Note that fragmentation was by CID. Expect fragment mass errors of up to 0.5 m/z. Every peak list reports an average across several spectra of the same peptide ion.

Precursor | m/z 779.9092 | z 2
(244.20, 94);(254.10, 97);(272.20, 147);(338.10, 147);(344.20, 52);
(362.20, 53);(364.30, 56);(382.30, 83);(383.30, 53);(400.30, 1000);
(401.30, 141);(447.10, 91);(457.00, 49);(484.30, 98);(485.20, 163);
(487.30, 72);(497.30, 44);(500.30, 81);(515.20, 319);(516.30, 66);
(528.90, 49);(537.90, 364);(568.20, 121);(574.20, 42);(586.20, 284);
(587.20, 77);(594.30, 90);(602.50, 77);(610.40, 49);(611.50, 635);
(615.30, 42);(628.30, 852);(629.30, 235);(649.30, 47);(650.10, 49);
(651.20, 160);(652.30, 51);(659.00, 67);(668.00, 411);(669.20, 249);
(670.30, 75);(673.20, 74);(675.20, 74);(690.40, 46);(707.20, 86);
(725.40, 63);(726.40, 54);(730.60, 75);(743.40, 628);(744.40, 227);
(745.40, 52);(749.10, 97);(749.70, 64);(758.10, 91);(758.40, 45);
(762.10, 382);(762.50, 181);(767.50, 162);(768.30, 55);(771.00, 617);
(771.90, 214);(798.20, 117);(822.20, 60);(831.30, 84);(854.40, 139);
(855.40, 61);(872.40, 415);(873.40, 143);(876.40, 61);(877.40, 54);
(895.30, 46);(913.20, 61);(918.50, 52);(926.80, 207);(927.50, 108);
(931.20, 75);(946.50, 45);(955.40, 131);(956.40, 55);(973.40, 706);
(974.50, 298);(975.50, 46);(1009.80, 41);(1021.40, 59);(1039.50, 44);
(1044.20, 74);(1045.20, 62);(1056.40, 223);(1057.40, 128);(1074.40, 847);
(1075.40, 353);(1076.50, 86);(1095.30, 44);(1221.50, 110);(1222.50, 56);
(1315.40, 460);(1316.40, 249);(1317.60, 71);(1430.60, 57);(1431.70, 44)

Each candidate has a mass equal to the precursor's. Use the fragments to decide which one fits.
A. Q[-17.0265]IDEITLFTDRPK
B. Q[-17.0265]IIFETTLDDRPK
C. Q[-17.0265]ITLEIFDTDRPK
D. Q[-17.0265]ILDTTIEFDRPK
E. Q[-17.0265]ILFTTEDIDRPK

E - Q[-17.0265]ILFTTEDIDRPK. How many b and y ions does each candidate match? 10 for A, 14 for B, 8 for C, 11 for D and 20 for E.

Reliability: very strong
Peak annotations: y2 244.20 | b3 338.10 | y3 400.30 | y3 M+1 401.30 | b4 485.20 | y8^2 487.30 | y4-H2O 497.30 | y4 515.20 | y4 M+1 516.30 | y9^2 537.90 | b5-H2O 568.20 | b5 586.20 | b5 M+1 587.20 | y10^2 611.50 | y5 628.30 | y5 M+1 629.30 | y11^2 668.00 | y6-H2O 725.40 | y6 743.40 | y6 M+1 744.40 | parent-H2O^2 771.00 | y7-H2O 854.40 | y7 872.40 | y7 M+1 873.40 | y8-H2O 955.40 | y8 973.40 | y8 M+1 974.50 | y9-H2O 1056.40 | y9 1074.40 | y9 M+1 1075.40 | y10 1221.50 | y10 M+1 1222.50 | y12-NH3 1430.60 | y12-NH3 M+1 1431.70